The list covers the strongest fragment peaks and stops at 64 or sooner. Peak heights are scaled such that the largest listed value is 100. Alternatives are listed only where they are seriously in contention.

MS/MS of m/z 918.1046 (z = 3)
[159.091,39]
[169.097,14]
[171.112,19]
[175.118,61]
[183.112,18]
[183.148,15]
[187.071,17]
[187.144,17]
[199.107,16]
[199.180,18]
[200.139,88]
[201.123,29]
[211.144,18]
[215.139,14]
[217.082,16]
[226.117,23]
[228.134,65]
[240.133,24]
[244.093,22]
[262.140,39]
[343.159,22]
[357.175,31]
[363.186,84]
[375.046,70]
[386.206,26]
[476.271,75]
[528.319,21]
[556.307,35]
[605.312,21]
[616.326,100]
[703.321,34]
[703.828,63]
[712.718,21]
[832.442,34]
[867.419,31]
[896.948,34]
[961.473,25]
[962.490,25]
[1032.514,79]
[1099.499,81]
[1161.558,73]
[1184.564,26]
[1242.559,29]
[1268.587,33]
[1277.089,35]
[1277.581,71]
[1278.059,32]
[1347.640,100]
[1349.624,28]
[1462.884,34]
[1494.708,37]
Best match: AKADGISEDDQKFWEAEVQELTDK
Estimated confidence: very high
PTMs: none
Formula: C119H182N30O45
Intensity explained: 58%
Cleavages seen: 13 of 23
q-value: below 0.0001
Protein: Ribosome-recycling factor (frr, Q5LSV2)
Location: 145-168
Protein's organism: Ruegeria pomeroyi
Observed mass: 2751.292 Da
Order not fixed by the main ion series: A1-K2, A3-D4, G5-I6, S7-K12, V18-Q19, D23-K24
Annotation: [(1347.640, "y11"), (200.139, "b2"), (363.186, "y3"), (1032.514, "y9"), (476.271, "y4"), (1161.558, "y10"), (1277.581, "y22^2+i"), (228.134, "int. VQ"), (159.091, "imm(W)"), (262.140, "y2"), (1494.708, "y12"), (556.307, "b6"), (1277.089, "y22^2"), (832.442, "y7"), (357.175, "int. EVQ"), (867.419, "y14-17^2"), (201.123, "int. IS"), (386.206, "b4"), (961.473, "y8"), (244.093, "int. DQ"), (605.312, "y5"), (171.112, "int. GI"), (183.112, "b2-17"), (187.144, "int. LT-28"), (187.071, "int. AD"), (217.082, "int. SE"), (215.139, "int. LT")]

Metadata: Organisms in this study: Alteromonas macleodii and Ruegeria pomeroyi DSS-3. Recorded for this sample: strain: DSS-3; material: cells; medium: acetate. The digestion used trypsin. What were the spectra measured on? Orbitrap Fusion.